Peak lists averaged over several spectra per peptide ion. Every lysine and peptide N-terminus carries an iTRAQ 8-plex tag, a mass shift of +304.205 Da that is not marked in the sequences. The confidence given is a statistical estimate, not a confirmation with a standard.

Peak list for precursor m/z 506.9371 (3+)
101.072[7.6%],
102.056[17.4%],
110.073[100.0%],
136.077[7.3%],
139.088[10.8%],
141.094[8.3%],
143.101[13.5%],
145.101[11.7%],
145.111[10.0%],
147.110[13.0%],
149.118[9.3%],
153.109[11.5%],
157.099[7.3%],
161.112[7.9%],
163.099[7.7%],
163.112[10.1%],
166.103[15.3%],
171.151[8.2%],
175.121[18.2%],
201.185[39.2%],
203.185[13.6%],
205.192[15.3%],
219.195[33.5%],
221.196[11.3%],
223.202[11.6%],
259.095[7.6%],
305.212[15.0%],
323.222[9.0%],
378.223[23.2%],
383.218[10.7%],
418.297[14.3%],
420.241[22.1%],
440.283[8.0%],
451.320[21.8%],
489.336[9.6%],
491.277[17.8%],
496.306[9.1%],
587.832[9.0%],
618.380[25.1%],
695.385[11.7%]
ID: DAFGEAQLAHR
Assignment confidence: secure
Chemical formula: C59[13C]7H103N20[15N]O20; Calculated monoisotopic mass: 1517.7893 Da; Explained intensity: 36%; Cleavages seen: 6 of 10; From protein: 2-succinyl-5-enolpyruvyl-6-hydroxy-3-cyclohexene-1-carboxylate synthase (menD, P17109); Protein positions: 365-375; Residues whose order the peaks leave open: F3-G4, E5-Q7, A9-H10
Fragment matches: y1 = 175.121, y3 = 383.218, y4 = 496.306, b1 = 420.241, b2 = 491.277, b4 = 695.385, Imm-Q = 101.072, Imm-E = 102.056, Imm-H = 110.073, whole tag = 305.212

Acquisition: In terms of species, the sample is from Escherichia coli. Fragmentation method: HCD.